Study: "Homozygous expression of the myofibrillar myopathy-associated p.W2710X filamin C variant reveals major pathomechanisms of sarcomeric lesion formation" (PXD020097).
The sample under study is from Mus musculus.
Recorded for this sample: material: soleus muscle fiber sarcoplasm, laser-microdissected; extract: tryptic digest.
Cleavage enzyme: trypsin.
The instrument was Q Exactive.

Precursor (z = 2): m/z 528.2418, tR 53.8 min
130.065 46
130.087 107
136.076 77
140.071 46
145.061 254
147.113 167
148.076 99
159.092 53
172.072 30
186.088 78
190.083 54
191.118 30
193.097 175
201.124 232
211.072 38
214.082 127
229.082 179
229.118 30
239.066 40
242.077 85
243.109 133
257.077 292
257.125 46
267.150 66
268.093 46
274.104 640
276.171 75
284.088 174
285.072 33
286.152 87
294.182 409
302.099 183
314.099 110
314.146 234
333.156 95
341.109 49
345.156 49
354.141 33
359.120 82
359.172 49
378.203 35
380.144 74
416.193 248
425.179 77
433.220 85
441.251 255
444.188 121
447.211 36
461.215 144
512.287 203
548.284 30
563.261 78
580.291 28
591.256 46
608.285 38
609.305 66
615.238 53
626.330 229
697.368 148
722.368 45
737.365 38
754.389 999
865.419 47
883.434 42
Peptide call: [Carbamidomethyl]-DEGANAFFK [likely, 75%]; alternatively D[Carbamidomethyl]EGANAFFK [long shot, 10%]
Protein match: ADP/ATP translocase 1 (Slc25a4, P48962); Protein positions: 264-272
Matched peaks (best match): y1-NH3 = 130.087; a1 = 145.061; y1 = 147.113; int(AN) = 186.088; int(GAN) = 243.109; int(ANA) = 257.125; a2 = 274.104; y2-H2O = 276.171; b2-H2O = 284.088; y2 = 294.182; b2 = 302.099; int(GANA) = 314.146; int(NAF) = 333.156; b3-H2O = 341.109; b3 = 359.120; y3 = 441.251; y4 = 512.287; y5-NH3 = 609.305; b6 = 615.238; y5 = 626.330; y6 = 697.368; y7-NH3 = 737.365; y7 = 754.389; y8-H2O = 865.419; y8 = 883.434